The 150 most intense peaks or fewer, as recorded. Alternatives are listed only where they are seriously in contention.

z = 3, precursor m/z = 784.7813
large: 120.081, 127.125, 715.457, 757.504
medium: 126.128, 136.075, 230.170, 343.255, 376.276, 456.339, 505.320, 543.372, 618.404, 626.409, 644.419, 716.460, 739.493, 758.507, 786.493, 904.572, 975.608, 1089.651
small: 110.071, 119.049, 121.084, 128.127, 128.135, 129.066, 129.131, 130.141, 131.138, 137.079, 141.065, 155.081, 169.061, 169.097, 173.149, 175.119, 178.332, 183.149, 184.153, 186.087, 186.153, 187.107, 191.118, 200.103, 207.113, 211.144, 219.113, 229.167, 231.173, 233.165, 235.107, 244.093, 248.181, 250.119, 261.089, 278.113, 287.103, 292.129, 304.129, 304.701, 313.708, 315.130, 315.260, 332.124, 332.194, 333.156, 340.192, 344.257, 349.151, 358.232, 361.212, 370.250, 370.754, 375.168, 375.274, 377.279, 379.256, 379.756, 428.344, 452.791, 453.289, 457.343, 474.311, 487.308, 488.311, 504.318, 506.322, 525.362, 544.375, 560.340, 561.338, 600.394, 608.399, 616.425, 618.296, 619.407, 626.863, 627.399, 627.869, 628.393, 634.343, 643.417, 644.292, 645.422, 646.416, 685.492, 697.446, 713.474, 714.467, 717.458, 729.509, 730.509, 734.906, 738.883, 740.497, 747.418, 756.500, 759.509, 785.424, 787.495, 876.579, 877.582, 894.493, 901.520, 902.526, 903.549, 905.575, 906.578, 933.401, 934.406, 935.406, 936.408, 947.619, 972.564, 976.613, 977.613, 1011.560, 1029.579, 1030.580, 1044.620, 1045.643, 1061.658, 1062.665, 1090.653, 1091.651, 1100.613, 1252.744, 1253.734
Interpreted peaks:
  127.125 tag reporter
  757.504 b5
  715.457 y4
  120.081 immonium F
  644.419 b4
  136.075 immonium Y
  505.320 y2
  230.170 intact tag
  126.128 tag reporter
  904.572 b6
  376.276 y1
  758.507 b5 isotope
  1089.651 b8
  626.409 b4-H2O
  975.608 b7
  716.460 y4 isotope
  343.255 b1
  786.493 y5
  739.493 b5-H2O
  456.339 b2
  618.404 y3
  543.372 b3
  183.149 int(PI-CO)
  1090.653 b8 isotope
  905.575 b6 isotope
  645.422 b4 isotope
  131.138 tag reporter
  1029.579 y8
  901.520 y6
  976.613 b7 isotope
  729.509 a5
  506.322 y2 isotope
  129.131 tag reporter
  244.093 int(GAD)
  130.141 tag reporter
  616.425 a4
  358.232 y4++
  487.308 y2-H2O
  787.495 y5 isotope
  128.135 tag reporter
  876.579 a6
  600.394 y3-H2O
  315.260 a1
  740.497 b5-H2O isotope
  250.119 int(NY-CO)
  186.087 int(AN)
  219.113 int(FA)
  315.130 int(AGAD)
  349.151 int(ANY)
  1100.613 y9
  333.156 int(FAN)
  902.526 y6 isotope
  377.279 y1 isotope
  191.118 int(FA-CO)
  278.113 int(NY)
  235.107 int(YA)
  137.079 immonium Y isotope
  211.144 int(PI)
  1061.658 a8
  525.362 b3-H2O
  1030.580 y8 isotope
  759.509 b5 2nd isotope
  488.311 y2-H2O isotope
  121.084 immonium F isotope
  1091.651 b8 2nd isotope
  619.407 y3 isotope
  128.127 tag reporter
  544.375 b3 isotope
  129.066 int(AG)
  207.113 int(YA-CO)
  231.173 intact tag isotope
  457.343 b2 isotope
  730.509 a5 isotope
  877.582 a6 isotope
  906.578 b6 2nd isotope
  428.344 a2
  292.129 int(YAG)
  977.613 b7 2nd isotope
  972.564 y7
  200.103 int(AGA)
  344.257 b1 isotope
  697.446 y4-H2O
  717.458 y4 2nd isotope
  1062.665 a8 isotope
  947.619 a7
  184.153 int(PI-CO) isotope
  1011.560 y8-H2O
  169.097 int(AP)
Top hit: (tmt)-LLSTLFANYAGADAPIEK(tmt)
ID confidence: confident, 99%
Also possible: nothing close
Formula: C103[13C]8H176N22[15N]2O31; Share of listed intensity explained: 87%; Bonds covered: 17 of 17; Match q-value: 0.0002; Residues the ladder does not order: none

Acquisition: The sample originates from Homo sapiens. The enzyme used for digestion was trypsin. Instrument: TripleTOF 5600; fragmentation: HCD.